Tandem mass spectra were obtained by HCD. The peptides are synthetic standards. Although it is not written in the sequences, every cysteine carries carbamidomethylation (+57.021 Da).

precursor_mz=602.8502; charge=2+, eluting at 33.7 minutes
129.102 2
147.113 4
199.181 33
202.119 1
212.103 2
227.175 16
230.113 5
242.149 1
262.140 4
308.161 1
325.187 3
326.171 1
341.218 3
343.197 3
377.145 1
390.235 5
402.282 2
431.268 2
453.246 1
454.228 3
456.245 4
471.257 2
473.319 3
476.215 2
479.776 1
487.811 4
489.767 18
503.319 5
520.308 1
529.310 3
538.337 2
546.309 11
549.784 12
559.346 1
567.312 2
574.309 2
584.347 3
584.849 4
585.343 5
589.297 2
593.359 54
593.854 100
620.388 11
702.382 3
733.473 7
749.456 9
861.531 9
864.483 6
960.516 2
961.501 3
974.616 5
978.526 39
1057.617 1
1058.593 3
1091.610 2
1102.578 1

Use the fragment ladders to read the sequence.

The precursor is at m/z 602.8502, its charge is 2+, and its neutral mass is 1203.686 Da.

Beginning at water plus a proton (19.018), read the y ions from the C-terminus:
y1 147.113: +128.095 = K
y2 262.140: +115.027 = D
y3 390.235: +128.095 = K
y4 503.319: +113.084 = L/I
y6 749.456: +246.137 = a gap consistent with F + V
y7 864.483: +115.027 = D
y8 978.526: +114.043 = N
y9 1091.610: +113.084 = L/I
Last y ion to whole peptide (MH+): 113.08 = L/I

b fragments, read from the N-terminus, starting with one proton (1.007):
b2 227.175: +226.168 = maybe L/I + L/I
b3 341.218: +114.043 = N
b4 456.245: +115.027 = D
b6 702.382: +246.137 = a gap consistent with F + V
b 1058.593: +356.211 = an unread stretch
The whole peptide (MH+ - H2O) lies 128.09 above the last b ion, matching K

Reading, N- to C-terminus: LLND[246.137]LKDK (unresolved stretches are given as masses). I and L are not distinguished.

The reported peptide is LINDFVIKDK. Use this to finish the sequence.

246.137: FV, 246.137 by calculation
Its calculated mass is 1203.686 Da, and the precursor gives 1203.686.

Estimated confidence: very high, 99%
Peak identities: 978.526 = y8 | 199.181 = a2 | 489.767 = y8++ | 227.175 = b2 | 546.309 = y9++ | 749.456 = y6 | 864.483 = y7 | 390.235 = y3 | 503.319 = y4 | 456.245 = b4 | 147.113 = y1 | 262.140 = y2 | 961.501 = y8-NH3 | 702.382 = b6 | 341.218 = b3 | 1058.593 = b9 | 129.102 = y1-H2O | 1091.610 = y9 | 960.516 = y8-H2O | 476.215 = int NDFV | 377.145 = int NDF
Likely also present: QTIQIFARVK, 2+, precursor 602.36. Ions: 230.113 = b2 | 343.197 = b3 | 402.282 = y3 | 471.257 = b4 | 473.319 = y4 | 620.388 = y5 | 733.473 = y6 | 861.531 = y7 | 974.616 = y8 | 1057.617 = b9